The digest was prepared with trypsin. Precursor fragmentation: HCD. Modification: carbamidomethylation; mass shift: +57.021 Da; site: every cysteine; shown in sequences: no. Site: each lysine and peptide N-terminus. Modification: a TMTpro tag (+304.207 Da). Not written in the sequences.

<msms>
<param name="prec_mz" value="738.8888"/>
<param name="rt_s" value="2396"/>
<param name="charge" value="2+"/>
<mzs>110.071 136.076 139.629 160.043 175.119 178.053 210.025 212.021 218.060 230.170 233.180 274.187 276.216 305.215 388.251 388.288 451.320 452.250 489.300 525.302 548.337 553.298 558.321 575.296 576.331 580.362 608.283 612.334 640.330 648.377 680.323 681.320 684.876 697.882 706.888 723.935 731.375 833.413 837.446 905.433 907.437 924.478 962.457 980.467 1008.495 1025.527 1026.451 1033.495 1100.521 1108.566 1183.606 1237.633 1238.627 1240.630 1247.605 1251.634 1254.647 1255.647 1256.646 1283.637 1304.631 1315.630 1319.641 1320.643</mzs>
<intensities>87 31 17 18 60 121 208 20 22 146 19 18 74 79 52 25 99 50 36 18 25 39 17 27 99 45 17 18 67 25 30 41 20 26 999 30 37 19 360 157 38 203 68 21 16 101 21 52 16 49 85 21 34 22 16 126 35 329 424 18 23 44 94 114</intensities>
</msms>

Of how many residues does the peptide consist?
A total of 7 residues.

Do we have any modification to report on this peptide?
Yes, this peptide carries oxidation on M1.

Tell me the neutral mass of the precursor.
Evaluating 2 × (m/z − 1.00728) gives 1475.763 Da.

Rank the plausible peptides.
  M(+15.99)TSPCEK (0.98)

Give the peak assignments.
y1+ (451.320), y2+ (580.362), y4+ (837.446), y5+ (924.478), y6+ (1025.527), b1+ (452.250), b2+ (553.298), b3+ (640.330), b6+ (1026.451), y6-NH3+ (1008.495), b2-CH4SO+ (489.300), b3-CH4SO+ (576.331), b5-CH4SO+ (833.413), b6-CH4SO+ (962.457), a2+ (525.302), a3+ (612.334), prec-CH4SO++ (706.888), cleaved tag (305.215)

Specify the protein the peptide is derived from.
Ecotropic viral integration site 5 protein (Evi5, P97366, Mus musculus), residues 194 to 200.

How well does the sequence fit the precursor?
Calculated m/z 738.8877 implies an error of +1.4 ppm.